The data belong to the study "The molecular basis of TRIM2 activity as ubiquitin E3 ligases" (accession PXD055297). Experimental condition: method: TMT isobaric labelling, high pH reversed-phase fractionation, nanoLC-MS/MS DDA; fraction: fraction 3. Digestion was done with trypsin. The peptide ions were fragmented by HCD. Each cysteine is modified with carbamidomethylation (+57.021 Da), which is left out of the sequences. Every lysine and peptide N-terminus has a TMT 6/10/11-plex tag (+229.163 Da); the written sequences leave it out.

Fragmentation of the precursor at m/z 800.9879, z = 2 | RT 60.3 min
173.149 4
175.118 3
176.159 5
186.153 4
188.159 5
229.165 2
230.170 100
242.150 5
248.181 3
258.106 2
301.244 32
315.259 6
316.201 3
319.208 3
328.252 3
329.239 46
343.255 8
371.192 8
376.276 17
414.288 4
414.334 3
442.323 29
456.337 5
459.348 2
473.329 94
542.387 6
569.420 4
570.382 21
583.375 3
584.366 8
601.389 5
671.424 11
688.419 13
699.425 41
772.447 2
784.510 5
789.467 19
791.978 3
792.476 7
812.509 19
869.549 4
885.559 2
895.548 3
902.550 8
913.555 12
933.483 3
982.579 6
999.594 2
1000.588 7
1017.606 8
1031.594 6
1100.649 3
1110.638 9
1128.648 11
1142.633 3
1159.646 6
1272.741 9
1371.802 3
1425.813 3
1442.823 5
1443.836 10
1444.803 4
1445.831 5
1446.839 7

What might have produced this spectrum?
- VLQEITSQPK 0.99

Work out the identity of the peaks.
[(230.170, "whole tag"), (473.329, "y2"), (329.239, "b1"), (699.425, "b4"), (301.244, "a1"), (442.323, "b2"), (570.382, "b3"), (789.467, "y5"), (812.509, "b5"), (376.276, "y1"), (688.419, "y4"), (913.555, "b6"), (1128.648, "b8"), (671.424, "a4"), (1110.638, "b8-H2O"), (1272.741, "y9"), (371.192, "internal LQE"), (902.550, "y6"), (584.366, "y3-NH3"), (792.476, "prec-NH3++"), (1000.588, "b7"), (982.579, "b7-H2O"), (542.387, "a3"), (1159.646, "y8"), (1031.594, "y7"), (242.150, "internal LQ"), (784.510, "a5"), (601.389, "y3"), (583.375, "y3-H2O"), (1142.633, "y8-NH3"), (895.548, "b6-H2O"), (1100.649, "a8"), (791.978, "prec-H2O++"), (885.559, "a6"), (772.447, "y5-NH3"), (258.106, "internal QE")]

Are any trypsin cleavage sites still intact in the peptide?
No.

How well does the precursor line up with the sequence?
Since the calculated m/z is 800.9874, the error works out to +0.7 ppm.

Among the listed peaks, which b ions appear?
b1, b2, b3, b4, b5, b6, b7 and b8.

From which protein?
Cullin-associated NEDD8-dissociated protein 1 (CAND1, Q86VP6, Homo sapiens), residues 895 to 904; the same sequence is also encoded elsewhere (other genes: 1).